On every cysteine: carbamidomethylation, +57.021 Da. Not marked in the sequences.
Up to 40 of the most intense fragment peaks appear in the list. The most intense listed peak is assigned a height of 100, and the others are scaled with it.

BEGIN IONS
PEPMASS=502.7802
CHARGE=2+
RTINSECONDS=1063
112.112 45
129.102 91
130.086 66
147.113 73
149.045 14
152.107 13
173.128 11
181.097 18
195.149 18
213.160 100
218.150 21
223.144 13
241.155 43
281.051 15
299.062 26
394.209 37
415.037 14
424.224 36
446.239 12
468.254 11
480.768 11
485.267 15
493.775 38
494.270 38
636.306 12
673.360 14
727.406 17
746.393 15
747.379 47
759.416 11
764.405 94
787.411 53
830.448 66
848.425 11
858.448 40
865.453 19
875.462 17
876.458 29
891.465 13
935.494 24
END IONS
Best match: (+26)-LTFRENAK
Assignment confidence: 55%
Neutral mass: 1003.546 Da
Interpreted peaks:
112.11  a1
129.10  y1-H2O
130.09  y1-NH3
147.11  y1
213.16  a2
218.15  y2
223.14  b2-H2O
241.16  b2
394.21  b6(2+)
424.22  y7-H2O(2+)
493.78  precursor-H2O(2+)
494.27  precursor-NH3(2+)
746.39  y6-H2O
747.38  y6-NH3
759.42  a6
764.41  y6
787.41  b6
830.45  a7
848.43  y7-NH3
858.45  b7
865.45  y7

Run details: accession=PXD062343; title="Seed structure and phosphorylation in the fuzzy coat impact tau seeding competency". The origin of the sample is Homo sapiens. Experimental condition: treatment: GSK3 beta kinase. Cleavage enzyme: trypsin. Fragmentation by HCD; spectra measured on Orbitrap Exploris 480.